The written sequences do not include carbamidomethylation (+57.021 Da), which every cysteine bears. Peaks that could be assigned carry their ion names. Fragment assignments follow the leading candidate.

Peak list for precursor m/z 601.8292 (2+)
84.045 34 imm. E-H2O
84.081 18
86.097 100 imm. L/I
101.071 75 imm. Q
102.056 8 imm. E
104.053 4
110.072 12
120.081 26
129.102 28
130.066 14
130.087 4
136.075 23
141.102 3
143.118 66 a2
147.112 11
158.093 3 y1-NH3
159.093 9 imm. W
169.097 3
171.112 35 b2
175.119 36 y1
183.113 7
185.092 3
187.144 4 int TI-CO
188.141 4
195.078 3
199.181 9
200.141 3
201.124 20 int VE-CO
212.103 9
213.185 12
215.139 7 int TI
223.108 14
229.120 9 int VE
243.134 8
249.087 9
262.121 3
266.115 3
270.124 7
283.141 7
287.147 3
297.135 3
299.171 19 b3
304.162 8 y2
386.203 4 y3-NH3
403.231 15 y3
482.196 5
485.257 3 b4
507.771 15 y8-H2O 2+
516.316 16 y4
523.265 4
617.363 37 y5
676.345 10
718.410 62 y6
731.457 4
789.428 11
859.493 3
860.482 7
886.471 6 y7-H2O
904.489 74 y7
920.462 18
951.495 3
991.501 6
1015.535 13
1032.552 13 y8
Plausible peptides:
1) GLQWTTIVER (99%)
Mods: none | Calculated monoisotopic mass: 1201.6455 Da | Error: -1.4 ppm | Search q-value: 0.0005 | Source protein: non-specific serine/threonine protein kinase (DPMN_097458, A0A9D4LBT6) | Protein's organism: Dreissena polymorpha | Measured neutral mass: 1201.644 Da | Order not fixed by the main ion series: G1-L2

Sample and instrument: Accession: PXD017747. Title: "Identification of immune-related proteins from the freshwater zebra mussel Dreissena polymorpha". Source organism: Dreissena polymorpha. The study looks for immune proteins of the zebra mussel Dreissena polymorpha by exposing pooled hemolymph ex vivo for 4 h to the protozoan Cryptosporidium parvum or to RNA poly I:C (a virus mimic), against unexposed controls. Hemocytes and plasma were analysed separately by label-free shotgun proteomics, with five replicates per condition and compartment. enzyme=trypsin. Instrument for these spectra: Q Exactive HF.